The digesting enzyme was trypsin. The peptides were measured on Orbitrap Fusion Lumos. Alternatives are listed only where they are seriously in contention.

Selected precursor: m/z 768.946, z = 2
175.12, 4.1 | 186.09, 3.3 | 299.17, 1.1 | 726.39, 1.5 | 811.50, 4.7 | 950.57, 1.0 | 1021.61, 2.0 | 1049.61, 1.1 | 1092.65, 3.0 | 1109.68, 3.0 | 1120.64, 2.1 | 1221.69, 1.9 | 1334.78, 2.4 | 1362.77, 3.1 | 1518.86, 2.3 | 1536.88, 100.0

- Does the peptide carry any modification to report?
  None.

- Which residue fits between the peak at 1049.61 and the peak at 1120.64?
  Observed difference: 71.03. Matching residue: alanine (A). Residue mass: 71.04.

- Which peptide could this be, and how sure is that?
  GQLEAARPLLALER
Estimated probability: 99%

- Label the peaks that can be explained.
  {"175.12": "y1", "811.50": "y7", "1109.68": "y10", "186.09": "b2", "299.17": "b3", "726.39": "b7", "1049.61": "b10", "1120.64": "b11", "1362.77": "b13", "950.57": "y8-NH3", "1021.61": "y9-NH3", "1092.65": "y10-NH3", "1221.69": "y11-NH3", "1334.78": "y12-NH3", "1536.88": "precursor"}

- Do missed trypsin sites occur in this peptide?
  Count: 0.

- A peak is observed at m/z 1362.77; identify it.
  That peak, m/z 1362.77, is b13: the first 13 residues (GQLEAARPLLALE), charge 1+.

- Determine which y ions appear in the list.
  y1, y7 and y10.

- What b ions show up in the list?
  b2, b3, b7, b10, b11 and b13.